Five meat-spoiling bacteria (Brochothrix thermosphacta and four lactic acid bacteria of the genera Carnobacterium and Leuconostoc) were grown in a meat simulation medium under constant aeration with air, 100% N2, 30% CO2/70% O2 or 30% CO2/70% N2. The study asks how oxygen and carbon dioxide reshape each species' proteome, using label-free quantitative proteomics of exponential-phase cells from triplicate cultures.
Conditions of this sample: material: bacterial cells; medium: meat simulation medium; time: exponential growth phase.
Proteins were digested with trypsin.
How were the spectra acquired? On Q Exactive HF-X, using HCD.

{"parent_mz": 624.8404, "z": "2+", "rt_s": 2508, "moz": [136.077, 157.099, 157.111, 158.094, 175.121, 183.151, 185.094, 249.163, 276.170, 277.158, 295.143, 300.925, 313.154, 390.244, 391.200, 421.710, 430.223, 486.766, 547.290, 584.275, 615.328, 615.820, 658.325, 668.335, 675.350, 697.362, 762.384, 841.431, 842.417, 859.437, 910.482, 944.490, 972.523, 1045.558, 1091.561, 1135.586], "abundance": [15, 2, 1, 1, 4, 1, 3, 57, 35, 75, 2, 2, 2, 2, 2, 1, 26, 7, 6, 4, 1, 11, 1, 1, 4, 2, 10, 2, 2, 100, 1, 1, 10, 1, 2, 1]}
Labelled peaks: 136.077 (Imm-Y); 157.099 (GV internal); 157.111 (y1-H2O); 158.094 (y1-NH3); 175.121 (y1); 185.094 (PS internal); 249.163 (a2); 276.170 (y2); 277.158 (b2); 295.143 (PSQ-H2O internal); 313.154 (PSQ internal); 390.244 (b3); 391.200 (y3); 421.710 (y8-NH3^2+); 430.223 (y8^2+); 486.766 (y9^2+); 547.290 (y5); 584.275 (PSQGVD internal); 658.325 (y6-NH3); 675.350 (y6); 762.384 (y7); 841.431 (y8-H2O); 842.417 (y8-NH3); 859.437 (y8); 972.523 (y9); 1135.586 (y10)
Best hit: LYIPSQGVDTR (firm)
Elemental formula: C55H89N15O18
Calculated mass: 1247.6510 Da
Taxon: Leuconostoc gelidum